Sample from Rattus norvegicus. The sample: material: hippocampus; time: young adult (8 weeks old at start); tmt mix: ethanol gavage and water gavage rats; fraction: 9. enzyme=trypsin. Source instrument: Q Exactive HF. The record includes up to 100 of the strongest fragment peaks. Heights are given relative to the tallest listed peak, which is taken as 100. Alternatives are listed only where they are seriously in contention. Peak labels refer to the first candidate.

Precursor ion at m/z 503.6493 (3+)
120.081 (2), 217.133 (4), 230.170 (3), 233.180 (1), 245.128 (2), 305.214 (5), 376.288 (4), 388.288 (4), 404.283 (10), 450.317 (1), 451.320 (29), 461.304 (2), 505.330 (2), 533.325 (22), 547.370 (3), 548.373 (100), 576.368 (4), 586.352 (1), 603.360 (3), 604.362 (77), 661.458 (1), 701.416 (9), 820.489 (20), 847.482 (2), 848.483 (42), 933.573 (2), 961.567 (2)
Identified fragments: y1 = 451.320; y2 = 548.373; y3 = 661.458; b1 = 404.283; b2 = 533.325; b3 = 604.362; b4 = 701.416; b5 = 848.483; b6 = 961.567; b3-H2O = 586.352; a1 = 376.288; a2 = 505.330; a3 = 576.368; a5 = 820.489; a6 = 933.573; internal PF-CO = 217.133; internal PF = 245.128; immonium F = 120.081; tag ion = 305.214
Best match: (tmtpro)-VEAPFIPK(tmtpro)
Match probability: 0.99
Mods: a TMTpro tag on the N-terminus and a TMTpro tag on K8; Elemental formula: C60[13C]14H119N11[15N]4O17; Monoisotopic mass: 1507.9259 Da; Error: +0.1 ppm; Matched intensity: 95%; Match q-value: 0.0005; Precursor neutral mass: 1507.926 Da; Order taken from the database: none